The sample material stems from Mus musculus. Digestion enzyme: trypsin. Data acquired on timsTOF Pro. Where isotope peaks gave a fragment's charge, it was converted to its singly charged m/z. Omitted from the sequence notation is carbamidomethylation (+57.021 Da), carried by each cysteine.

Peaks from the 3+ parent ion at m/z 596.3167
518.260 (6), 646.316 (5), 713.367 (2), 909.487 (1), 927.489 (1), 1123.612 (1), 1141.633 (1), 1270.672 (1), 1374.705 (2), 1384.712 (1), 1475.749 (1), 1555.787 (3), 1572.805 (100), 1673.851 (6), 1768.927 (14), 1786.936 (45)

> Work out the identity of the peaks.
m/z 518.260: y(4)
m/z 646.316: y(5)
m/z 713.367: b(6)
m/z 909.487: b(8)-H2O
m/z 927.489: b(8)
m/z 1123.612: b(9)-H2O
m/z 1141.633: b(9)
m/z 1374.705: y(10)
m/z 1384.712: b(11)
m/z 1475.749: y(11)
m/z 1555.787: y(12)-NH3
m/z 1572.805: y(12)
m/z 1673.851: y(13)
m/z 1786.936: precursor

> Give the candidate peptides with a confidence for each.
LTPTHYLTK[hydroxyisobutyryl]QDVER - 0.90

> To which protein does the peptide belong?
Dolichyl-diphosphooligosaccharide--protein glycosyltransferase subunit 2 (Rpn2, Q9DBG6), residues 23 to 36.

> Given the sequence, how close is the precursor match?
Calculated m/z 596.3160 implies an error of +1.2 ppm.

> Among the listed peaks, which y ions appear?
y4, y5, y10, y11, y12 and y13.

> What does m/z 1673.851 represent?
Ion: y(13). m/z: 1673.851. Corresponds to the last 13 residues (TPTHYLTKQDVER), charge 1+.